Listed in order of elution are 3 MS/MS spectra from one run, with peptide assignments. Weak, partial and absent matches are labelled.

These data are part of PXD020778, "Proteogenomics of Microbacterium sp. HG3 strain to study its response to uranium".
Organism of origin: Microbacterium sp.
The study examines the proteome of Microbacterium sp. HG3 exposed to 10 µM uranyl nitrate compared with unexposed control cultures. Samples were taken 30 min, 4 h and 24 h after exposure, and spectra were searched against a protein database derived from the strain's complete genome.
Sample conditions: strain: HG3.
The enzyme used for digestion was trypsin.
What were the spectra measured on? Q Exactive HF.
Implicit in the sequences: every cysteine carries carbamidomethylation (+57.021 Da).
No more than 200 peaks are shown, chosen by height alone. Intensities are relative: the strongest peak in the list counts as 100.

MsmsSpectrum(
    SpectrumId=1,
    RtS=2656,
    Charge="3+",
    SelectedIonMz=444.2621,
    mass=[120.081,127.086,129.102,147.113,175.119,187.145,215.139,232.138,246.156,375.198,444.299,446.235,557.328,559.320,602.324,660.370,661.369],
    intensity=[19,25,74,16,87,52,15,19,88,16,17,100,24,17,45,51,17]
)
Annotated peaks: y4 446.24, y2 246.16, y1 175.12, internal IT-CO 187.15, y6 660.37, b5 557.33, y5 559.32, y6 isotope 661.37, y3 375.20, internal IT 215.14
Interpretation: TDKVIITIAEAR picked at isotope +1
Posterior probability: 99%
PTMs: none
Formula: C58H104N16O19
Matched intensity: 68%
Residues whose order the peaks leave open: T1-I5

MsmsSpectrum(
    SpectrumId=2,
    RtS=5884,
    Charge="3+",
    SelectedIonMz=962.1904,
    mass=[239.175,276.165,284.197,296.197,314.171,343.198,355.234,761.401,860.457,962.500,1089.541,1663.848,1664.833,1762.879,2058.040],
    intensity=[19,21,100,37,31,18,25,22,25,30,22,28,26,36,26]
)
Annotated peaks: b3 284.20, internal PVV 296.20, y16 1762.88, internal LAE 314.17, y15 1663.85, b4 355.23, y7 860.46, y6 761.40, y2 276.17, internal ATGL 343.20
Interpretation: AVLAEATGLPVVVEKDTTSAAVGELWTR picked at isotope +1
Posterior probability: 90%
PTMs: none
Formula: C128H211N33O42
Matched intensity: 74%
Residues whose order the peaks leave open: A1-L3, E5-V12, E14-A21, G23-W26, T27-R28

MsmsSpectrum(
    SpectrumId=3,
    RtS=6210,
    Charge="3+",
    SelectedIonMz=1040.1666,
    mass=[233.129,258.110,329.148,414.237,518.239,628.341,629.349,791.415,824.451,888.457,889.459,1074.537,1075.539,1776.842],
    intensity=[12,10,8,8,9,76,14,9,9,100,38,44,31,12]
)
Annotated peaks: y8 888.46, y6 628.34, y9 1074.54, y8 isotope 889.46, y9 isotope 1075.54, y6 isotope 629.35, internal AEG 258.11, b9 824.45, internal APYW 518.24, internal AEGA 329.15
Interpretation: IAEGAPTIAPYWAGPDSCSVWPYPPTGTR picked at isotope +1
Posterior probability: 60%